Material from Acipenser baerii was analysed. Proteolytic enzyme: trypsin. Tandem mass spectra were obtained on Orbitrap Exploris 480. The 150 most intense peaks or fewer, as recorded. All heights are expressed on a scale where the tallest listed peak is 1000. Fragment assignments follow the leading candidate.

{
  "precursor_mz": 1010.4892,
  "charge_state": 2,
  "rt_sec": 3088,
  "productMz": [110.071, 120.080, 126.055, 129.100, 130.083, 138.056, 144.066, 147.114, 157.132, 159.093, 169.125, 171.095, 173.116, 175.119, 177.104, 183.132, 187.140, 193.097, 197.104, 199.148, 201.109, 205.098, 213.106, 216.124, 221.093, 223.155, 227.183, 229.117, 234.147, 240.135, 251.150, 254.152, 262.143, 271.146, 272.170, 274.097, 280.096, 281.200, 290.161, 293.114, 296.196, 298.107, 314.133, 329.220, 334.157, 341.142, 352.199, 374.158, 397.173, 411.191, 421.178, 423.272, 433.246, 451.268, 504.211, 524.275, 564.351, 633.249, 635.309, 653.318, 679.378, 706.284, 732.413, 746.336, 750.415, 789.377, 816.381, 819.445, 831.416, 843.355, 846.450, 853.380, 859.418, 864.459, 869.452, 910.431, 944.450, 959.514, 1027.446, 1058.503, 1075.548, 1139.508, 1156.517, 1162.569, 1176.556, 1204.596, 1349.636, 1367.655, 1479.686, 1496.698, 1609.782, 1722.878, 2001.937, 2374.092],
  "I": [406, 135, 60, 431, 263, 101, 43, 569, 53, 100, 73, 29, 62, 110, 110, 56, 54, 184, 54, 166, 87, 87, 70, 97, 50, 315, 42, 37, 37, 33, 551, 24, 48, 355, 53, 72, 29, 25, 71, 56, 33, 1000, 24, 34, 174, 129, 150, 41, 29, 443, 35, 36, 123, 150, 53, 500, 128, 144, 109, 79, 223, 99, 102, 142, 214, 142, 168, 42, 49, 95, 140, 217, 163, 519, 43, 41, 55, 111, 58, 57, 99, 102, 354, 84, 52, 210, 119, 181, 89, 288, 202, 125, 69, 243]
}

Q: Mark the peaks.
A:
- 147.114: y1
- 298.107: y2
- 411.191: y3
- 524.275: y4
- 653.318: y5
- 816.381: y6
- 1156.517: y9
- 251.150: b2
- 352.199: b3
- 451.268: b4
- 564.351: b5
- 679.378: b6
- 750.415: b7
- 864.459: b8
- 1075.548: b10
- 1204.596: b11
- 1367.655: b12
- 1496.698: b13
- 1609.782: b14
- 1722.878: b15
- 280.096: y2-H2O
- 635.309: y5-H2O
- 846.450: b8-H2O
- 1479.686: b13-NH3
- 223.155: a2
- 423.272: a4
- 229.117: internal-LD
- 293.114: internal-EY
- 504.211: internal-PNEY
- 633.249: internal-PNEYE
- 746.336: internal-PNEYEL
- 110.071: Imm-H

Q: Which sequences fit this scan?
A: HLTVLDANPNEYELLC[+47.9847]K, very likely

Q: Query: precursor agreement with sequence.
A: The calculated m/z comes out at 1010.4882, for an error of +1.0 ppm.